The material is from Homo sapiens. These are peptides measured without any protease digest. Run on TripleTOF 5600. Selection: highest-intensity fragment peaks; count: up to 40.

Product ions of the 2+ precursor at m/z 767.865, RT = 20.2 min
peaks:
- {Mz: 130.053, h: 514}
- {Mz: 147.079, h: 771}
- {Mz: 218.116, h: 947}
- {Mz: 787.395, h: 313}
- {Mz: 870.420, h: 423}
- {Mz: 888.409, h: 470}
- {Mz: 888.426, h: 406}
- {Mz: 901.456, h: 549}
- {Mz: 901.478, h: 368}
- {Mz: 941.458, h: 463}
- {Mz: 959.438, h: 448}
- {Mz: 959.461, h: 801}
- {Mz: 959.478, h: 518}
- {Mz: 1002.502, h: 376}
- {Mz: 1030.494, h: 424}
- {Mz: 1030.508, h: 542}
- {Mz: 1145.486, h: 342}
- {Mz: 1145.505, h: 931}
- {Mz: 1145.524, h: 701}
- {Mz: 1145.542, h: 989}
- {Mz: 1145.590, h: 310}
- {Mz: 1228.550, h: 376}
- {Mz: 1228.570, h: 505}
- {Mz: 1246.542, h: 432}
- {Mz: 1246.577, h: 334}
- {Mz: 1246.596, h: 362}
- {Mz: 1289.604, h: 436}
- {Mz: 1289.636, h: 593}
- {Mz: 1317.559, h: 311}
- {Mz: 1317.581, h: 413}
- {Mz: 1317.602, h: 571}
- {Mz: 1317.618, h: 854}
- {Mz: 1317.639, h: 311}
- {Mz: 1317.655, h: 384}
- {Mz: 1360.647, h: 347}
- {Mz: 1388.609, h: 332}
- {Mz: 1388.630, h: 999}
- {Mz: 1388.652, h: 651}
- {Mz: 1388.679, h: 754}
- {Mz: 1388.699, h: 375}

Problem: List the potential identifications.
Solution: EDLRSWTAADTAAQ - almost certain

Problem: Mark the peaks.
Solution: 130.053 [y1-NH3] | 147.079 [y1] | 218.116 [y2] | 787.395 [b6] | 870.420 [b7-H2O] | 888.426 [b7] | 941.458 [b8-H2O] | 959.461 [b8] | 1002.502 [a9] | 1030.494 [b9] | 1145.524 [b10] | 1228.550 [b11-H2O] | 1246.577 [b11] | 1289.604 [a12] | 1317.602 [b12] | 1360.647 [a13] | 1388.652 [b13]